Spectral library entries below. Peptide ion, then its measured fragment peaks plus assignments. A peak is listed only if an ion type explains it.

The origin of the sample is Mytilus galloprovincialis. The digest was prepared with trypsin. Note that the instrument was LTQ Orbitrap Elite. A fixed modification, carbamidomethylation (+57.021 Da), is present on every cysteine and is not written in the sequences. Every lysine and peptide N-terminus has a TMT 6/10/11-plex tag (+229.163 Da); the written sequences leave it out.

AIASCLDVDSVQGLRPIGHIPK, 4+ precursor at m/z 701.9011
473.329 100.0 y2
960.500 49.5 b7
110.071 47.2 immonium H
230.170 45.3 tag ion
732.391 38.6 b5
572.360 27.3 b4
485.329 24.6 b3
376.276 20.2 y1
414.291 16.6 b2
133.043 12.3 immonium C(cam)
301.207 9.7 b1
554.349 9.5 b4-H2O
704.398 9.0 a5
1059.576 8.3 b8
1630.997 7.4 y13
187.108 5.3 internal SV
586.413 5.3 y3
1243.618 4.6 b10-H2O
215.103 4.5 internal DV
714.384 4.2 b5-H2O
101.071 3.6 immonium Q
386.296 3.4 a2
195.088 3.3 internal GH
1174.589 2.9 b9
389.149 2.8 internal CLD
722.956 2.6 y11^2
457.333 2.5 a3
268.166 2.3 internal PIG
845.478 2.3 b6
Estimated confidence: 99%

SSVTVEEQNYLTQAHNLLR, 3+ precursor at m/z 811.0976
832.460 100.0 b6
952.530 81.1 y8
604.350 80.0 b4
703.420 66.9 b5
1065.614 56.7 y9
961.503 40.1 b7
851.483 31.2 y7
1228.675 28.6 y10
652.388 27.8 y5
723.429 26.5 y6
136.076 25.4 immonium Y
230.170 25.1 tag ion
503.302 23.2 b3
1203.600 21.8 b9
586.341 21.6 b4-H2O
1089.566 20.6 b8
175.119 18.7 y1
1342.715 18.3 y11
102.055 16.8 immonium E
685.408 15.2 b5-H2O
404.235 14.2 b2
110.071 11.9 immonium H
515.331 11.2 y4
675.424 11.1 a5
240.099 9.4 internal EQ-H2O
804.469 8.6 a6
1470.782 8.4 y12
1175.609 8.4 a9
241.082 7.4 internal EE-H2O
101.070 7.2 immonium Q
933.504 6.9 a7
934.521 6.2 y8-H2O
935.502 5.2 y8-NH3
475.309 4.7 a3
1048.593 4.5 y9-NH3
1047.604 4.4 y9-H2O
212.104 4.3 internal TQ-H2O
401.288 4.1 y3
438.210 4.0 internal TQAH
259.092 3.7 internal EE
243.108 3.7 internal QN
635.365 3.6 y5-NH3
288.204 3.5 y2
230.113 3.4 internal TQ
258.110 2.8 internal EQ
Estimated confidence: 99%

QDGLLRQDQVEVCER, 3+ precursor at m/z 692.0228
919.429 100.0 y7
175.119 77.6 y1
563.260 77.0 y4
643.361 62.4 b4
473.255 55.2 b2
756.438 40.3 b5
902.398 36.3 y7-NH3
1034.450 31.5 y8
330.234 28.7 a1
530.274 28.7 b3
464.194 24.5 y3
230.171 22.5 tag ion
358.229 19.1 b1
112.087 17.8 immonium R-NH3
Estimated confidence: 99%

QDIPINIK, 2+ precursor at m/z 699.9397
473.256 100.0 b2
230.170 62.6 tag ion
813.541 56.0 y5
586.340 30.8 b3
376.276 26.0 y1
603.404 18.2 y3
910.522 11.7 b6
325.187 11.5 internal PIN
796.476 10.5 b5
926.622 10.2 y6
489.360 9.7 y2
358.229 9.1 b1
330.234 8.7 a1
558.345 8.2 a3
683.396 8.0 b4
1041.651 6.3 y7
716.488 4.9 y4
1398.866 3.7 prec
768.480 3.4 a5
438.272 3.1 internal IPIN
882.520 1.7 a6
101.071 1.2 immonium Q
Estimated confidence: 99%

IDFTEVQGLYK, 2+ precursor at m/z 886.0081
230.170 100.0 tag ion
835.437 34.1 b5
376.275 26.7 y1
458.280 25.2 b2
539.338 16.7 y2
1119.589 15.8 b8
1062.557 14.7 b7
120.080 14.3 immonium F
709.443 13.6 y4
136.075 13.5 immonium Y
934.511 10.9 b6
315.259 10.4 a1
706.398 8.1 b4
936.566 7.6 y6
837.502 7.3 y5
101.070 6.9 immonium Q
807.440 6.7 a5
906.510 5.8 a6
605.348 5.4 b3
102.054 4.6 immonium E
343.253 4.6 b1
652.418 4.5 y3
Estimated confidence: 99%